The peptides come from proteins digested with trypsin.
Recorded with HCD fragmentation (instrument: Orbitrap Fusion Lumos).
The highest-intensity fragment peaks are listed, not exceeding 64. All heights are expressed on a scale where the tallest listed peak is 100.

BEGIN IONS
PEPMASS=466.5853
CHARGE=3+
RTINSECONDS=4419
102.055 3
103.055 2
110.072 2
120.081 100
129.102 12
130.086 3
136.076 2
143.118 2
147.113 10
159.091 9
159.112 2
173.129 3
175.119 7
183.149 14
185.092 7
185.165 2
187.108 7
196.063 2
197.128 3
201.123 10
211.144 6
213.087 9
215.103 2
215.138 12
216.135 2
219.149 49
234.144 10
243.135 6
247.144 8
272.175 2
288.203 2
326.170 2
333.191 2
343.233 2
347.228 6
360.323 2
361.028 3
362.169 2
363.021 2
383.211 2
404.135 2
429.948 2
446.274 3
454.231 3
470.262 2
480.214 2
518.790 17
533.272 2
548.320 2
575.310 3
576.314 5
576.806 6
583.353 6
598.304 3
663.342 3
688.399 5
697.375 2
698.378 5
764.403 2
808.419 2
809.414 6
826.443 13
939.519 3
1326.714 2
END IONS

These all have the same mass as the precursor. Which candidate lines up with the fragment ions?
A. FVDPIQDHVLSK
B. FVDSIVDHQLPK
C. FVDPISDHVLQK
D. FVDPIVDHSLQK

A (FVDPIQDHVLSK). The number of matched b and y ions is 12 for A, 5 for B, 8 for C and 8 for D.

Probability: 99%
Assignments: 110.072 -> Imm-H; 120.081 -> Imm-F; 129.102 -> y1-H2O; 130.086 -> y1-NH3; 147.113 -> y1; 173.129 -> internal-LS-CO; 183.149 -> internal-PI-CO; 185.092 -> internal-DP-CO; 187.108 -> internal-VD-CO; 201.123 -> internal-LS; 211.144 -> internal-PI; 213.087 -> internal-DP; 215.103 -> internal-VD; 215.138 -> y4-NH3^2; 216.135 -> y2-H2O; 219.149 -> a2; 234.144 -> y2; 247.144 -> b2; 326.170 -> internal-DPI; 347.228 -> y3; 362.169 -> b3; 454.231 -> internal-DPIQ; 470.262 -> y8^2; 518.790 -> y9^2; 576.314 -> y10^2; 583.353 -> y5; 698.378 -> y6; 808.419 -> y7-H2O; 809.414 -> y7-NH3; 826.443 -> y7; 939.519 -> y8